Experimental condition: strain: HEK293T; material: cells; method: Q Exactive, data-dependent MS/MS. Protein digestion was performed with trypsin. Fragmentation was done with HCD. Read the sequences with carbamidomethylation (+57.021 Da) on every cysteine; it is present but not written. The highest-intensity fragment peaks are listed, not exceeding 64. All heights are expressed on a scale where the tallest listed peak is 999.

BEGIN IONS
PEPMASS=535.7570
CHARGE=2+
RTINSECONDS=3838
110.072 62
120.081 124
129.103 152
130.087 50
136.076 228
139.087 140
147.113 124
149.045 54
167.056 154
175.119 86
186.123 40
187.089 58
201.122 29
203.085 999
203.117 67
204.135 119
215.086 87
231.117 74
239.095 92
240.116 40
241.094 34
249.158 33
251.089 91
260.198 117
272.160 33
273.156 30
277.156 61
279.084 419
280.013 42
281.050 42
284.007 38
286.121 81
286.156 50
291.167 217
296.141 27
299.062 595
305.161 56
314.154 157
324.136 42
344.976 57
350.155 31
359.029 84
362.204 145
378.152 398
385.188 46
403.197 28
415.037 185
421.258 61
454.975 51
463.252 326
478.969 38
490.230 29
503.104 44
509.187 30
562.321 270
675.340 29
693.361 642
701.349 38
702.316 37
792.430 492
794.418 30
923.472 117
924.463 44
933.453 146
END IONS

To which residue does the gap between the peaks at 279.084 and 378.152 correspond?
The distance between the peaks is 99.068, which fits the residue mass of valine (V), 99.068.

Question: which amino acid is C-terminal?
Lysine, i.e. K.

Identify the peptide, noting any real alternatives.
M(ox)MVMVTASGK
ID confidence: 95%
Lower-ranked matches: none found

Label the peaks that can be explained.
y7	693.361
y8	792.430
b2	279.084
b3	378.152
y5	463.252
y6	562.321
y3	291.167
b3-CH4SO	314.154
y1-H2O	129.103
y4	362.204
y1	147.113
y2	204.135
y9	923.472
a2	251.089
b2-CH4SO	215.086
internal MV	231.117
y1-NH3	130.087
y2-H2O	186.123
internal VTA	272.160
a3	350.155
y3-H2O	273.156
internal VT	201.122

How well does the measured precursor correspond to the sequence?
m/z calculated: 535.7558. Resulting error: +2.3 ppm.

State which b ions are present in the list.
b2 and b3.